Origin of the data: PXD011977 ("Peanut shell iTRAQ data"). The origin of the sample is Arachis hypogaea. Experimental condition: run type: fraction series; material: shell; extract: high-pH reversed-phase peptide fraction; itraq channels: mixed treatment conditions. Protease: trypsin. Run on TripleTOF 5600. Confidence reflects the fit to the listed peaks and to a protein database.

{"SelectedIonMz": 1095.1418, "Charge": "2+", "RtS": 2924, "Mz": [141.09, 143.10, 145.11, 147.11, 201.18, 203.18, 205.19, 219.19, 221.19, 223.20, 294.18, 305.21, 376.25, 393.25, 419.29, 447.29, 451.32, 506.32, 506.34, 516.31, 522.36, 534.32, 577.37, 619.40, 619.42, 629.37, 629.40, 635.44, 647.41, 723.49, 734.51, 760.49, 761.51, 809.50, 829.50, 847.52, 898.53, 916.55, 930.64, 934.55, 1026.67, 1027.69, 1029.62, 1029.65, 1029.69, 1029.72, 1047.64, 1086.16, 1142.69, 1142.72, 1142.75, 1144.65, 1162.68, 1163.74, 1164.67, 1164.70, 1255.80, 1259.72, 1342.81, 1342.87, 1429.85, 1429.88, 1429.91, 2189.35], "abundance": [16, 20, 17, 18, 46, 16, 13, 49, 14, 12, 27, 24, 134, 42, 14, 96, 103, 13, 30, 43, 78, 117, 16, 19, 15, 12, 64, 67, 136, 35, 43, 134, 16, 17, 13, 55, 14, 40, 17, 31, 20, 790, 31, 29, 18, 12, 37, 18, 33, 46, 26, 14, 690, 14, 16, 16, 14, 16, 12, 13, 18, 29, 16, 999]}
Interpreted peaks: 294.18: PPV internal; 376.25: b1; 393.25: PPVV internal; 419.29: a2; 447.29: b2; 451.32: y1; 506.32: a3; 506.34: PPVVL internal; 516.31: b3-H2O; 522.36: y2; 534.32: b3; 577.37: PPVVLA internal; 619.40: y9-H2O²⁺; 629.40: b4-H2O; 635.44: y3; 647.41: b4; 734.51: y4; 760.49: b5; 829.50: b6-H2O; 847.52: b6; 898.53: y15-H2O²⁺; 916.55: b7-H2O; 930.64: y6; 934.55: b7; 1027.69: y7; 1029.62: b8-H2O; 1047.64: b8; 1086.16: precursor-H2O²⁺; 1142.72: y8; 1144.65: b9-H2O; 1162.68: b9; 1255.80: y9; 1259.72: b10; 1342.81: y10; 1429.85: y11; 2189.35: precursor
Sequence: [iTRAQ8plex]-AASILSSLDPPVVLAK[iTRAQ8plex] (0.99)
Modifications: an iTRAQ 8-plex tag on the N-terminus and an iTRAQ 8-plex tag on K16
Formula: C86[13C]14H173N23[15N]2O28
Calculated mass: 2188.3292 Da
Precursor mass error: -27.5 ppm
Bonds covered: 14 of 15
Species: Arachis hypogaea
Residues whose order the peaks leave open: P11-V12